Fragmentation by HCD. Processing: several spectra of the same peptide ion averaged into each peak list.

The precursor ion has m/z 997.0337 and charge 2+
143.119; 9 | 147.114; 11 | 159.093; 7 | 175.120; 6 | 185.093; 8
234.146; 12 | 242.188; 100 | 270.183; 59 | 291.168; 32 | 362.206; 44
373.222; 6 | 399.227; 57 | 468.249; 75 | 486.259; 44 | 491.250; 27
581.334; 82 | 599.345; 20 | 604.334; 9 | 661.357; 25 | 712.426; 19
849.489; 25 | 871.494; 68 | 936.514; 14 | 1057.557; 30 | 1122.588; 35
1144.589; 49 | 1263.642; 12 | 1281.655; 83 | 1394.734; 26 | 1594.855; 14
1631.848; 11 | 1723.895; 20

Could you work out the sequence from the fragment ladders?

At charge 2+, a precursor m/z of 997.0337 gives a neutral mass of 1992.053 Da.

Stepping through the y ions from the C-terminus, beginning from water plus a proton (19.018):
y1 147.114: +128.096 = K
y2 234.146: +87.032 = S
y3 291.168: +57.022 = G
y4 362.206: +71.038 = A
y5 491.250: +129.044 = E
y6 604.334: +113.084 = L/I
y7 661.357: +57.023 = G
y9 871.494: +210.137 = a gap that may be L/I + P (this step gives no order)
y? 1057.557: +186.063 = a gap that may be W, or A + D, or E + G (this step gives no order)
y? 1144.589: +87.032 = S
y? 1281.655: +137.066 = H
y? 1394.734: +113.079 = L/I
y? 1594.855: +200.121 = a gap that may be L/I + S, or T + V (this step gives no order)
y? 1723.895: +129.040 = E
What remains between the final y ion and the whole peptide (MH+)? 269.17 = a gap, left open

b series (read from the N-terminus; start 1.007, a proton):
b2 270.183: +269.176 = a gap that may be L/I + R (this step gives no order)
b3 399.227: +129.044 = E
b4 486.259: +87.032 = S
b5 599.345: +113.086 = L/I
b6 712.426: +113.081 = L/I
b7 849.489: +137.063 = H
b8 936.514: +87.025 = S
b? 1122.588: +186.074 = a gap that may be W, or A + D, or E + G (this step gives no order)

Combined: [269.176 Da]ESLLHS[186.074 Da][210.137 Da]GLEAGSK. These steps give only the mass of each gap. Leu and Ile weigh the same, so both are written L.

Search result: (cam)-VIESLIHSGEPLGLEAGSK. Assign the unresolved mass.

(cam)-VI weighs 269.174, for the gap of 269.176.
GE weighs 186.064, for the gap of 186.074.
PL weighs 210.137, for the gap of 210.137.
The peptide's calculated mass is 1992.053 Da.

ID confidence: confident, 99%
Labelled peaks: 147.11 y_1, 234.15 y_2, 242.19 a_2, 270.18 b_2, 291.17 y_3, 362.21 y_4, 399.23 b_3, 468.25 b_4-H2O, 486.26 b_4, 491.25 y_5, 581.33 b_5-H2O, 599.35 b_5, 604.33 y_6, 661.36 y_7, 712.43 b_6, 849.49 b_7, 871.49 y_9, 936.51 b_8, 1057.56 y_11, 1122.59 b_10, 1144.59 y_12, 1263.64 y_13-H2O, 1281.66 y_13, 1394.73 y_14, 1594.86 y_16, 1723.90 y_17